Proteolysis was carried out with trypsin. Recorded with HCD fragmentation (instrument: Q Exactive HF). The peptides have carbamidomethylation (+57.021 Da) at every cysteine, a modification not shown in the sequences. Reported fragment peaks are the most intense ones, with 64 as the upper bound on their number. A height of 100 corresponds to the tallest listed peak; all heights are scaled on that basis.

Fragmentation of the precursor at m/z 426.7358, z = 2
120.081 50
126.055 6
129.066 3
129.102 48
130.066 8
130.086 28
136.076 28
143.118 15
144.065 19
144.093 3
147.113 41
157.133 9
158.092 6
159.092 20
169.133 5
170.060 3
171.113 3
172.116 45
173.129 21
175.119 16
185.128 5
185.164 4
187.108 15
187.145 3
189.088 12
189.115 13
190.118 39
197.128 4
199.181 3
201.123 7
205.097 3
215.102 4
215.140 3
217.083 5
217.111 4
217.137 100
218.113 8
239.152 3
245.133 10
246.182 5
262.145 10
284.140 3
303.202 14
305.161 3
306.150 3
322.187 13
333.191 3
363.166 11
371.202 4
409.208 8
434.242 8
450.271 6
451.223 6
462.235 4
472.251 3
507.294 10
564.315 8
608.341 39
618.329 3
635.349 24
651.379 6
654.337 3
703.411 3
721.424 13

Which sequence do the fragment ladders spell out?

Precursor m/z = 426.7358, charge = 2+, neutral mass = 851.457 Da.

The y series is read from the C-terminus and starts from water plus a proton (19.018):
y1 147.113: +128.095 = K
y2 246.182: +99.069 = V
y3 303.202: +57.020 = G
y4 450.271: +147.069 = F
y5 507.294: +57.023 = G
y6 608.341: +101.047 = T
y7 721.424: +113.083 = L/I
Mass difference, last y ion to MH+: 131.04 = M

This spectrum was matched to MLTGFGVK, which has a computed mass of 851.458 Da. The masses do not tell L from I, so that choice is not read from the ladders.

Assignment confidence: confident
Marked peaks: 147.11 is y1, 246.18 is y2, 303.20 is y3, 450.27 is y4, 507.29 is y5, 608.34 is y6, 721.42 is y7, 245.13 is b2, 129.10 is y1-H2O, 130.09 is y1-NH3, 703.41 is y7-H2O, 217.14 is a2, 363.17 is int TGFG, 120.08 is imm. F